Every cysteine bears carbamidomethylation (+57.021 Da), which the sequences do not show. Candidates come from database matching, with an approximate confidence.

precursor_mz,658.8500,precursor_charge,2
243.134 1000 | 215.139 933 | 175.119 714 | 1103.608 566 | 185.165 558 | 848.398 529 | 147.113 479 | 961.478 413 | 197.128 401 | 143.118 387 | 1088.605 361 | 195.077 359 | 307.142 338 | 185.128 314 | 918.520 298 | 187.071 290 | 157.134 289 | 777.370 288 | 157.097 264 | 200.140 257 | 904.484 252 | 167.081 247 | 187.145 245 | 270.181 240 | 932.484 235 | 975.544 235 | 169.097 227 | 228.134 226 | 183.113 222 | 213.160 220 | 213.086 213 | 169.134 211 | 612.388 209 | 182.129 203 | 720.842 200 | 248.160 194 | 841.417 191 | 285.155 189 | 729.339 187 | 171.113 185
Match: ELLLADDDALTK, 99%
Modifications: none | Intensity explained: 27% | Cleavages seen: 5 of 11 | Protein's organism: Cupriavidus metallidurans | Observed mass: 1315.685 Da | Residues the ladder does not order: E1-L2, A5-L10
Fragment assignments:
147.113  y1
248.160  y2
848.398  y8
961.478  y9
243.134  b2
215.139  a2

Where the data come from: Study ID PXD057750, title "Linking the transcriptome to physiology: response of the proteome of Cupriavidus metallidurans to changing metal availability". Organism of origin: Cupriavidus metallidurans CH34. Experimental condition: medium: Tris-buffered mineral salt medium with sodium gluconate. Proteolysis was carried out with trypsin. Spectra from Orbitrap Exploris 480, fragmentation method HCD.